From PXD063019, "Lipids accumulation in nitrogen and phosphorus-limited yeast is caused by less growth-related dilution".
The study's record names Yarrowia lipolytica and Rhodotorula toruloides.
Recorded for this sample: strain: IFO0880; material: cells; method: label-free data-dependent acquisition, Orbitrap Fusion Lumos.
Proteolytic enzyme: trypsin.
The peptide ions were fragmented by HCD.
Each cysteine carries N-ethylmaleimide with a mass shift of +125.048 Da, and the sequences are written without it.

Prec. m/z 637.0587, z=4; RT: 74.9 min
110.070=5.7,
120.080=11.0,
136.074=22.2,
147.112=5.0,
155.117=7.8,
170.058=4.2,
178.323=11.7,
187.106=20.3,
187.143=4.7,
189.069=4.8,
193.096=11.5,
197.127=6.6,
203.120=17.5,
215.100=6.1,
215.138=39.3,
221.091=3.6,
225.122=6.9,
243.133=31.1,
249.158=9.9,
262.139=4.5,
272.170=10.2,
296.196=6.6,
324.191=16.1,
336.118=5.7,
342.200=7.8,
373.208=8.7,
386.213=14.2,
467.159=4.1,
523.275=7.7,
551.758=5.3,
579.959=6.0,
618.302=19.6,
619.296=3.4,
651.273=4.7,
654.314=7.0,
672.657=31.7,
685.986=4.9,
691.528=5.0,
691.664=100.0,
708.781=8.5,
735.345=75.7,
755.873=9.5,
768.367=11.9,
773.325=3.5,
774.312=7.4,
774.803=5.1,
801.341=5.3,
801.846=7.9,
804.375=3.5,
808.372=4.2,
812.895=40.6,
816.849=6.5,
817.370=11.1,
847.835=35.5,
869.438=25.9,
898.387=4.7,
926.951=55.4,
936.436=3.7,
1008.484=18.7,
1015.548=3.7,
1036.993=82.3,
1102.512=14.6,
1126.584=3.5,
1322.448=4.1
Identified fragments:
386.213 y3
523.275 y4
262.139 y4++
654.314 y5
817.370 y6
1126.584 y9
755.873 y11++
812.895 y12++
869.438 y13++
579.959 y13+++
926.951 y14++
618.302 y14+++
1008.484 y15++
672.657 y15+++
1036.993 y16++
691.664 y16+++
1102.512 y17++
735.345 y17+++
551.758 y17++++
768.367 y18+++
243.133 b2
342.200 b3
804.375 y12-NH3++
225.122 b2-H2O
324.191 b3-H2O
215.138 a2
189.069 int MG
193.096 int GY-CO
197.127 int PV
221.091 int GY
336.118 int GYD
467.159 int MGYD
110.070 imm(H)
136.074 imm(Y)
Peptide candidates:
1) ELVMGYDINCRPVLYMHPNR (99%)
Monoisotopic mass: 2544.2076 Da
Share of listed intensity explained: 75%
Backbone bonds with an ion: 13 of 19
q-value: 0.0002
Precursor neutral mass: 2544.206 Da
Stretches of unproven order: E1-L2, C10-R11, P12-L14, P18-R20